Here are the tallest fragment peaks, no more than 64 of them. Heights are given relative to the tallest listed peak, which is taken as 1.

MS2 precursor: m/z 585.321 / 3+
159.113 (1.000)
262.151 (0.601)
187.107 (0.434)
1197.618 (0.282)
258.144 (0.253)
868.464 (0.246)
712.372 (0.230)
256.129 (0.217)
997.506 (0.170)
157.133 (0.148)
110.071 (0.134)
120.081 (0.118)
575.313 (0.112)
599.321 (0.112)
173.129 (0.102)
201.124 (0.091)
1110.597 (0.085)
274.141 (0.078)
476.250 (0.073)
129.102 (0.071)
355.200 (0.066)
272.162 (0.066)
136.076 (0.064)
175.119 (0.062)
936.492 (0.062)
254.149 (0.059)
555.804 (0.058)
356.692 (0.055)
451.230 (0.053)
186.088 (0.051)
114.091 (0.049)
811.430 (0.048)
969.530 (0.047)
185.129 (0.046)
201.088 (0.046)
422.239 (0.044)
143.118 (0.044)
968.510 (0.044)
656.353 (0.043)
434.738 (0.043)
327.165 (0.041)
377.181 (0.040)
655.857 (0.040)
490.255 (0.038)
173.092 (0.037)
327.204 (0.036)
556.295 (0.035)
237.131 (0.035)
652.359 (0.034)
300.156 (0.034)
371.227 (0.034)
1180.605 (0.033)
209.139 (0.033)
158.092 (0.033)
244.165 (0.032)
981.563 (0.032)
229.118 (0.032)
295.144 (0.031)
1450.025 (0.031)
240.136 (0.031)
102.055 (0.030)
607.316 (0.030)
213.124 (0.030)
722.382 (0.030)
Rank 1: SVSVAISLEGVHVVDSR 99%
Monoisotopic mass: 1752.9370 Da
Observed mass: 1752.941 Da
Residues whose order the peaks leave open: S1-V2, V4-A5
Interpreted peaks: imm. E (102.055), imm. H (110.071), internal-AI-CO (157.133), y1-NH3 (158.092), a2 (159.113), internal-IS-CO (173.129), y1 (175.119), internal-AI (185.129), b2 (187.107), internal-IS (201.124), internal-SVA-H2O (240.136), internal-AIS-H2O (254.149), b3-H2O (256.129), internal-SVA (258.144), y2 (262.151), internal-AIS (272.162), b3 (274.141), internal-LEG (300.156), b4-H2O (355.200), y6^2 (356.692), internal-SVAI (371.227), y3 (377.181), y8^2 (434.738), internal-HVVD (451.230), y4 (476.250), y9-H2O^2 (490.255), y10^2 (555.804), y5 (575.313), y11^2 (599.321), y12^2 (655.857), y12^2 isotope (656.353), y6 (712.372), y7 (811.430), y8 (868.464), y9 (997.506), y10 (1110.597), y11-NH3 (1180.605), y11 (1197.618)

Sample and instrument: Sample conditions: run type: standard. Ion dissociation was performed by HCD. The peptides are synthetic standards.